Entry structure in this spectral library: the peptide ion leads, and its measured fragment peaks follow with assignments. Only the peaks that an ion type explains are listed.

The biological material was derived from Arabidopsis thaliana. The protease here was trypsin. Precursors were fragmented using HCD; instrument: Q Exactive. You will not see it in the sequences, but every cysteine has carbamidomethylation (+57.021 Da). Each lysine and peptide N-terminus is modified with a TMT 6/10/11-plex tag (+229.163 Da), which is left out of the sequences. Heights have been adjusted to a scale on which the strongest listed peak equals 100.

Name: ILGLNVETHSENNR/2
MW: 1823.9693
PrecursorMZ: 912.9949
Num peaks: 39
110.071 6 imm(H)
175.119 14 y1+
230.170 100 tag ion
289.161 6 y2+
315.259 45 a1+
343.253 71 b1+
386.179 5 y3-NH3+
403.203 18 y3+
428.346 4 a2+
456.337 40 b2+
513.358 29 b3+
598.449 9 a4+
619.279 13 y5+
626.443 18 b4+
647.376 6 b10++
740.486 24 b5+
756.341 12 y6+
768.914 6 b12++
811.563 5 a6+
825.937 7 b13++
839.561 13 b6+
840.359 5 y7-NH3+
857.385 31 y7+
903.989 25 prec-H2O++
904.481 68 prec-NH3++
968.598 22 b7+
986.428 19 y8+
1069.639 16 b8+
1085.494 12 y9+
1182.519 8 y10-NH3+
1199.536 23 y10+
1206.703 6 b9+
1312.613 11 y11+
1352.620 6 y12-NH3+
1369.643 47 y12+
1422.770 5 b11+
1465.708 7 y13-NH3+
1482.729 50 y13+
1650.856 4 b13+
Assignment confidence: confident

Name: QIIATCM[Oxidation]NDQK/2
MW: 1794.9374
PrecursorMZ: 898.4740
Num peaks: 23
230.170 27 tag ion
330.233 8 a1+
358.228 33 b1+
376.274 11 y1+
443.317 8 a2+
471.312 27 b2+
487.309 4 y2-NH3+
504.333 28 y2+
556.400 3 a3+
584.396 21 b3+
655.433 16 b4+
733.406 5 y4+
756.481 8 b5+
866.476 100 prec-CH4SO++
916.509 3 b6+
976.473 6 y6-CH4SO+
1077.519 12 y7-CH4SO+
1141.518 3 y7+
1148.555 16 y8-CH4SO+
1212.558 4 y8+
1228.611 11 b9-CH4SO+
1261.636 12 y9-CH4SO+
1325.630 2 y9+
Assignment confidence: confident

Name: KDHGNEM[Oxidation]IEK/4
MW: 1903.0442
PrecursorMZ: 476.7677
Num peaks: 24
230.170 22 tag ion
244.157 4 y2-H2O++
280.510 6 b3+++
299.517 6 b4+++
337.531 29 b5+++
351.730 35 b2++
376.275 71 y1+
380.545 47 b6+++
420.260 18 b3++
429.556 15 b7+++
448.770 16 b4++
460.769 19 prec-CH4SO++++
461.018 14 prec-CH4SO++++ iso1
487.307 26 y2-H2O+
505.318 100 y2+
505.792 46 b5++
561.308 9 b6-H2O++
570.314 78 b6++
600.396 3 y3-H2O+
618.403 40 y3+
635.322 5 b7-NH3++
643.831 23 b7++
701.442 4 y4-CH4SO+
702.451 8 b2+
Assignment confidence: confident

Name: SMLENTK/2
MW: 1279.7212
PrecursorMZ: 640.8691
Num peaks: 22
230.170 100 tag ion
289.207 11 a1+
317.201 28 b1+
376.275 31 y1+
420.246 10 a2+
448.241 27 b2+
477.322 14 y2+
533.334 9 a3+
561.327 22 b3+
574.340 3 y3-NH3+
591.366 28 y3+
631.863 15 prec-H2O++
632.360 24 prec-NH3++
662.372 6 a4+
690.371 31 b4+
702.397 5 y4-H2O+
720.408 27 y4+
804.411 22 b5+
833.496 23 y5+
877.462 6 a6+
905.462 10 b6+
964.530 20 y6+
Assignment confidence: confident

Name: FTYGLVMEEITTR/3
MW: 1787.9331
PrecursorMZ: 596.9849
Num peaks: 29
104.053 6 imm(M)
120.081 40 imm(F)
136.076 5 imm(Y)
158.092 3 y1-NH3+
175.119 10 y1+
215.139 3 internal-IT
230.170 11 tag ion
233.095 6 internal-ME-CO
259.091 4 internal-EE
259.139 5 y2-NH3+
261.090 10 internal-ME
276.166 8 y2+
360.187 4 y3-NH3+
390.132 8 internal-MEE
478.286 11 b2+
490.298 23 y4+
613.354 3 a3+
619.340 37 y5+
641.347 12 b3+
698.370 100 b4+
730.373 9 y6-H2O+
748.383 53 y6+
783.460 28 a5+
811.455 94 b5+
861.418 4 y7-H2O+
879.423 60 y7+
910.521 32 b6+
978.492 12 y8+
1041.568 3 b7+
Assignment confidence: confident

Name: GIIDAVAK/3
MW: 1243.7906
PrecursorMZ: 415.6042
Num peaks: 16
143.118 3 internal-AV-CO
171.113 1 internal-AV
229.118 1 internal-ID
230.170 11 tag ion
287.191 8 b1+
372.280 11 a2+
376.275 35 y1+
400.275 25 b2+
447.312 76 y2+
485.365 2 a3+
513.359 12 b3+
546.381 7 y3+
617.420 2 y4+
628.386 100 b4+
671.429 6 a5+
699.423 25 b5+
Assignment confidence: confident